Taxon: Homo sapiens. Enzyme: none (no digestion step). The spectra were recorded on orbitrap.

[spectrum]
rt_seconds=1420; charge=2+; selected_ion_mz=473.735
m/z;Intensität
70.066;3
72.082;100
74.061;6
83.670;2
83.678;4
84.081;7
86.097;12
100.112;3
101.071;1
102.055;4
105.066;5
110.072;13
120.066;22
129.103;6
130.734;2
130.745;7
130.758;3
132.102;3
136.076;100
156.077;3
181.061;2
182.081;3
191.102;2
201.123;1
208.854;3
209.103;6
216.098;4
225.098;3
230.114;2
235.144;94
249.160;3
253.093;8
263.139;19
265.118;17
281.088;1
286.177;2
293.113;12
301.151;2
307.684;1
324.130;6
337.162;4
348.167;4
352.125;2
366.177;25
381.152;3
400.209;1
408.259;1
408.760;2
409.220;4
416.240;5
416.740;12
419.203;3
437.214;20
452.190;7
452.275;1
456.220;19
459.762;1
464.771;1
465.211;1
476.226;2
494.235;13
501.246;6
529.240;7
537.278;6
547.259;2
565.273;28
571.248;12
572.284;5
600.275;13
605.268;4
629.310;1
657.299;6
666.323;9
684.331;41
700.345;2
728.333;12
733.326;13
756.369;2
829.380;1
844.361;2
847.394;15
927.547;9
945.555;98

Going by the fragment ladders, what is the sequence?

From precursor m/z 473.735 and charge 2+, the neutral mass comes to 945.455 Da.

y series, read from the C-terminus, starting from water plus a proton (19.018):
y1 120.066: +101.048 = T
y2 191.102: +71.036 = A
y(n) 456.220: +265.118 = a gap that fits H + Q (order open)
y(n) 571.248: +115.028 = D
y(n) 684.331: +113.083 = L/I
y(n) 847.394: +163.063 = Y
Last y ion to whole peptide (MH+): 99.07 = V

b-ion series, N-terminus onward, starting at 1.007 (a proton):
b2 263.139: +262.132 = a gap that fits V + Y (order open)
b(n) 756.369: +493.230 = unidentified residues
Last b ion to MH+ minus water: 172.08 = a gap that fits A + T (order open)

What the steps support is VYLD[265.118 Da]AT; they leave the rest open. L = Leu or Ile.

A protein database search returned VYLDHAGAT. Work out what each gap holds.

Gap 265.118 -> HAG (265.117)
The peptide's calculated mass is 945.456 Da.

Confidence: secure, 99%
Assignments: 72.082 = immonium V, 74.061 = immonium T, 86.097 = immonium L/I, 102.055 = y1-H2O, 110.072 = immonium H, 120.066 = y1, 136.076 = immonium Y, 191.102 = y2, 209.103 = int. HA, 225.098 = int. DH-CO, 230.114 = y3-H2O, 235.144 = a2, 253.093 = int. DH, 263.139 = b2, 301.151 = y4-H2O, 324.130 = int. DHA, 337.162 = int. HAGA, 366.177 = int. LDH, 381.152 = int. DHAG, 437.214 = int. LDHA, 456.220 = y5, 529.240 = int. YLDH, 571.248 = y6, 666.323 = y7-H2O, 684.331 = y7, 756.369 = b7, 829.380 = y8-H2O, 847.394 = y8